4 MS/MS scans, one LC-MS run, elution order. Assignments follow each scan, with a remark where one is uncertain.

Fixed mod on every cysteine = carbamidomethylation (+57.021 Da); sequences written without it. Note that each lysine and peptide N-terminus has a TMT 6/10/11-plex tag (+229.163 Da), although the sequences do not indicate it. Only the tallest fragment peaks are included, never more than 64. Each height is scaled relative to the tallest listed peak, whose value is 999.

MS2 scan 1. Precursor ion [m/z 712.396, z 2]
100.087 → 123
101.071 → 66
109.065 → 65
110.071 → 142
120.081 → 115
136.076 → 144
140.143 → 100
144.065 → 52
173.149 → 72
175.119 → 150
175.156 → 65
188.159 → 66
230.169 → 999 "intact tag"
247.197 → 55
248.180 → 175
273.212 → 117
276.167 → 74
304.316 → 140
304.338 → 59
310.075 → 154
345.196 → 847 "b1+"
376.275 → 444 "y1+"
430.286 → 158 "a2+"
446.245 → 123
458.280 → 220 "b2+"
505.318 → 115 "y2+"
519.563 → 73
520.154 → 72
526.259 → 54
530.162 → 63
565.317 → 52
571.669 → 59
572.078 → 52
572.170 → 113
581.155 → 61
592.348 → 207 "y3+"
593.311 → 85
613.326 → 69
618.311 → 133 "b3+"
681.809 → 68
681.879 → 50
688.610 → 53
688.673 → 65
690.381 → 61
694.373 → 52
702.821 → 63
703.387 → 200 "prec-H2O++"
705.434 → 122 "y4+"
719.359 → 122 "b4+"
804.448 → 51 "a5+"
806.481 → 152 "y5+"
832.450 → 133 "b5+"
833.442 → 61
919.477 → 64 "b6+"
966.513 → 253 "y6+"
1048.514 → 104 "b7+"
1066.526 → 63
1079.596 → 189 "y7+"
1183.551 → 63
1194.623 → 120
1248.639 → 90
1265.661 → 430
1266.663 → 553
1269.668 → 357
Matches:
1) DICTLSEK (confidence 99%)
Molecular formula: C55[13C]8H108N12[15N]2O20S
Protein: Albumin (ALB, P02768)
Residues: 536-543
Cleavage: one end was not made by the enzyme

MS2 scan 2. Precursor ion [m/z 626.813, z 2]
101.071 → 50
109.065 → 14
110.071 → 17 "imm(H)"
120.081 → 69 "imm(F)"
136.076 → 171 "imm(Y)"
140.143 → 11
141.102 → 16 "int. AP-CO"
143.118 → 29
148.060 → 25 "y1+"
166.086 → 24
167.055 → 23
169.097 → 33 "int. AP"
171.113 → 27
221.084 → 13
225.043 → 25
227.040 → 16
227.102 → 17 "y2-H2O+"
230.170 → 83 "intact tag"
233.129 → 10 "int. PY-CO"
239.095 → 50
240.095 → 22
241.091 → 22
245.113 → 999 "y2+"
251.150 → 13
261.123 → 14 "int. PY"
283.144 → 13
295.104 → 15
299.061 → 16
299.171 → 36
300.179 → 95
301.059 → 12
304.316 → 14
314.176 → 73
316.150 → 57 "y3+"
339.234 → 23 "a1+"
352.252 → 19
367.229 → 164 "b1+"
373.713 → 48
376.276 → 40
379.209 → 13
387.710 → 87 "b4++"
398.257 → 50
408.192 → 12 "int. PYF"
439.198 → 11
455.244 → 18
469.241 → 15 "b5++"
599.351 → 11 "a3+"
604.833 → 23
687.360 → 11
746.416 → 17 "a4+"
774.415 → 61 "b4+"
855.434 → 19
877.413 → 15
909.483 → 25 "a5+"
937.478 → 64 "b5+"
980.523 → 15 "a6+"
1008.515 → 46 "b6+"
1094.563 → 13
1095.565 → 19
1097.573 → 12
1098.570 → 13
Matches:
1) HPYFYAPE (confidence 95%)
Molecular formula: C59[13C]4H82N11[15N]O15
Cleavage: one end was not made by the enzyme

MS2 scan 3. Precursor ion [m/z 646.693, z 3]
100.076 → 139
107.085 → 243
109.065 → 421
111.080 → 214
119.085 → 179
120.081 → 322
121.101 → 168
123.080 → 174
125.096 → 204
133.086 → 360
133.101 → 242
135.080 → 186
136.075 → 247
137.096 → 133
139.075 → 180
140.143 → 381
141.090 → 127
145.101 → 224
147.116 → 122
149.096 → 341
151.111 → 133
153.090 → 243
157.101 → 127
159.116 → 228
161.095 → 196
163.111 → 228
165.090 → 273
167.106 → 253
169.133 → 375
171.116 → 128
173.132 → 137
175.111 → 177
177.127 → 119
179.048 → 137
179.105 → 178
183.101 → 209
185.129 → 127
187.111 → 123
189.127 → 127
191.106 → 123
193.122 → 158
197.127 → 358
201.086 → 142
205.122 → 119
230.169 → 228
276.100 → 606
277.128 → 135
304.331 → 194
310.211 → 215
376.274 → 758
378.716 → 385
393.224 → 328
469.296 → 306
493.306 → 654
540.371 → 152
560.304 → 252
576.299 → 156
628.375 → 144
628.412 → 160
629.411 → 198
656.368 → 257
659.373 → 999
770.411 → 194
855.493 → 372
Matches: no reliable match

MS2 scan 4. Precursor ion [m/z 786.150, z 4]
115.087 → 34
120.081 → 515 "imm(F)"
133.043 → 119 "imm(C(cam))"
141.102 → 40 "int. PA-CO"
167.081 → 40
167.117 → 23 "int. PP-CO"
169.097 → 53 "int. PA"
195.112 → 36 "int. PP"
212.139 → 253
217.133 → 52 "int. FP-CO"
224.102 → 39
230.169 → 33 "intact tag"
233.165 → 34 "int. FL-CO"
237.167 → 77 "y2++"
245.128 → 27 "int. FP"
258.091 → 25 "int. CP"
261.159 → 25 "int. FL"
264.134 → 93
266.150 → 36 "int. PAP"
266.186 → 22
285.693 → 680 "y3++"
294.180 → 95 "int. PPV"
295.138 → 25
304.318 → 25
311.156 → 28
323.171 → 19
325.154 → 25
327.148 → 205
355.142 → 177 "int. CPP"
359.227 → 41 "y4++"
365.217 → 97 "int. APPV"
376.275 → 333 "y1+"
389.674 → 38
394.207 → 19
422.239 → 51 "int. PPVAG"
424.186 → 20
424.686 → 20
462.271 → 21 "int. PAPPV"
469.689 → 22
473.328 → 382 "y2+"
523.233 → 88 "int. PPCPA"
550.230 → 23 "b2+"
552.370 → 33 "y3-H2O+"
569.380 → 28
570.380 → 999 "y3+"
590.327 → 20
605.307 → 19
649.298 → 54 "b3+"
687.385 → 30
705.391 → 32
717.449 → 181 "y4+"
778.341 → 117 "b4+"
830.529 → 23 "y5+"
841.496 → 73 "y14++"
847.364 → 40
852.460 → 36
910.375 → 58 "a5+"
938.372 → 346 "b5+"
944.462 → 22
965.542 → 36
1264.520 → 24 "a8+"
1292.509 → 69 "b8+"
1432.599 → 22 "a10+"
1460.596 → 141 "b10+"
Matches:
1) CCVECPPCPAPPVAGPSVFLFPPK (confidence 90%)
Molecular formula: C137[13C]8H223N31[15N]2O36S4
Protein: Immunoglobulin heavy constant gamma 2 (IGHG2, P01859)
Residues: 102-125

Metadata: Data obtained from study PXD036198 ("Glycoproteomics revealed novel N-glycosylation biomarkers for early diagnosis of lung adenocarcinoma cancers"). This sample is of Homo sapiens origin. The study asked whether plasma protein N-glycosylation sites can serve as biomarkers for early diagnosis of lung adenocarcinoma. Plasma from stage I lung adenocarcinoma patients and healthy controls was TMT-labelled, enriched for N-glycopeptides and analysed by LC-MS/MS. Only a few fraction runs of one multiplexed set are deposited here. Sample details: material: blood plasma; extract: HILIC-enriched N-glycopeptides, deglycosylated with PNGase F; mixed groups: stage I lung adenocarcinoma and healthy controls. Digestion was done with trypsin. Mass spectrometer: Q Exactive HF. Fragmentation method: HCD.